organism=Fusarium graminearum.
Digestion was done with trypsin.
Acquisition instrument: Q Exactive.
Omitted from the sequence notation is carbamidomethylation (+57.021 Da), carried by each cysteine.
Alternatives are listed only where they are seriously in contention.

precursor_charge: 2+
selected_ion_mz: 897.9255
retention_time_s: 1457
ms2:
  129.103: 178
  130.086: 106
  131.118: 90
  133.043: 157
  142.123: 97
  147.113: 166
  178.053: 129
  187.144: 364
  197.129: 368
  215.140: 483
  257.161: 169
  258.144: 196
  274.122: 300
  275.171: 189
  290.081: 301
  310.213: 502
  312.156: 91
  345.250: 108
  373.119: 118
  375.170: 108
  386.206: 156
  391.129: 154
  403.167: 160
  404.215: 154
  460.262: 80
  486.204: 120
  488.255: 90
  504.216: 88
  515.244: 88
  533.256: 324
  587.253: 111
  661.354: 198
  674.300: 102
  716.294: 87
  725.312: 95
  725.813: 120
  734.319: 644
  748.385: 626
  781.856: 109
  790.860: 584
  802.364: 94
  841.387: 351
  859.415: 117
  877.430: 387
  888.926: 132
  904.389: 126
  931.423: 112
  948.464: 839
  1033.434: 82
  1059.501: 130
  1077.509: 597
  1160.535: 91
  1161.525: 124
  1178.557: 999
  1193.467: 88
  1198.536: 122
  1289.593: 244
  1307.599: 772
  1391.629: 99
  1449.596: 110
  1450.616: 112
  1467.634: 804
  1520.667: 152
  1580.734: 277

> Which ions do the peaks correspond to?
147.11,y1 +K
275.17,y2 +Q
404.22,y3 +E
533.26,y4 +E
661.35,y5 +K
748.39,y6 +S
877.43,y7 +E
948.46,y8 +A
1077.51,y9 +E
1178.56,y10 +T
1307.60,y11 +E
1467.63,y12 +C
734.32,y12 2+
790.86,y13 2+ +L
841.39,y14 2+ +T
215.14,b2 +LT
488.26,b4 +LC
1391.63,b12
129.10,y1-H2O
130.09,y1-NH3
257.16,y2-H2O
258.14,y2-NH3
386.21,y3-H2O
515.24,y4-H2O
859.42,y7-H2O
1059.50,y9-H2O
1160.54,y10-H2O
1161.53,y10-NH3
1289.59,y11-H2O
1450.62,y12-NH3
725.31,y12-H2O 2+
725.81,y12-NH3 2+
781.86,y13-H2O 2+
197.13,b2-H2O
310.21,b3-H2O
187.14,a2
460.26,a4
888.93,p-H2O 2+
274.12,int LC
290.08,int CE
373.12,int CET-H2O
375.17,int TLC
391.13,int CET
403.17,int LCE
504.22,int TLCE
133.04,imm. C(cam)

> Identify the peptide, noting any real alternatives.
LTLCETEAESKEEQK
Match confidence: 0.99

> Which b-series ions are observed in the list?
b2, b4 and b12.

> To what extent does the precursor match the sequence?
The m/z calculates to 897.9249, so the error is +0.6 ppm.